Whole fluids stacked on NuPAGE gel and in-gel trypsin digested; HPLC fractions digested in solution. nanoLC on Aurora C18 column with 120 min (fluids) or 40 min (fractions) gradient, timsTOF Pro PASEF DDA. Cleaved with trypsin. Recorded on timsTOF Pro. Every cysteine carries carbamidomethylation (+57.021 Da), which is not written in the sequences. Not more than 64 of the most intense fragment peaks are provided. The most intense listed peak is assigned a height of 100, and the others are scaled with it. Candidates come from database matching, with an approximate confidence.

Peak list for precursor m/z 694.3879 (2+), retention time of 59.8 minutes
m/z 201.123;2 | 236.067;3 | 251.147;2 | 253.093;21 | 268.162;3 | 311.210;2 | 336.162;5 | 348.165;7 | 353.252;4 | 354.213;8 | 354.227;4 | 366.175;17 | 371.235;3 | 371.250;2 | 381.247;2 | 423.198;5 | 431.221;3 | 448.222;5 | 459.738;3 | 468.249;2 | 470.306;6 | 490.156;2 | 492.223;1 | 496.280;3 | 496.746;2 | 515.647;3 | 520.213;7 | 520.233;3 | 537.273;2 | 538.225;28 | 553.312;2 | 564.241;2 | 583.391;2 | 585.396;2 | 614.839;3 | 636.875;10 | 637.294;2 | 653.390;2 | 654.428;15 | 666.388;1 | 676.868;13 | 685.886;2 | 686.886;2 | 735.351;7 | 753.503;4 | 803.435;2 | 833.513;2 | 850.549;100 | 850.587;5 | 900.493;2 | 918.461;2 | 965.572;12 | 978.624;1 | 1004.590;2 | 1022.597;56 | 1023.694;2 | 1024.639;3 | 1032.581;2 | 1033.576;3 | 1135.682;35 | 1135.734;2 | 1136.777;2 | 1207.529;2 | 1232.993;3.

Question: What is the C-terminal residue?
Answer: R, that is, arginine.

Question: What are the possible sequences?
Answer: DHLGDPVALVPVR
Posterior probability: 99%
Could also be: n/a

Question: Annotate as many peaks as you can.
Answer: 253.09 b2 | 348.17 b3-H2O | 354.21 y3-NH3 | 366.18 b3 | 371.24 y3 | 381.25 int PVAL | 423.20 b4 | 459.74 b9++ | 470.31 y4 | 520.21 b5-H2O | 538.23 b5 | 583.39 y5 | 636.88 y12++ | 654.43 y6 | 753.50 y7 | 833.51 y8-NH3 | 850.55 y8 | 918.46 b9 | 965.57 y9 | 1004.59 y10-H2O | 1022.60 y10 | 1135.68 y11

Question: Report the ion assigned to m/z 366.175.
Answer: The peak at m/z 366.175 comes from b3, that is, the first 3 residues (DHL), charge 1+.

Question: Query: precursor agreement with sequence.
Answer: The mass error is -0.5 ppm, as the calculated m/z is 694.3883.

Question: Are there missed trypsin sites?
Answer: None.

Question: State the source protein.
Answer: Complement C5 isoform X1 (c5, A0A1S3PRG9, Salmo salar), residues 375 to 387; it is shared, with other genes numbering 1.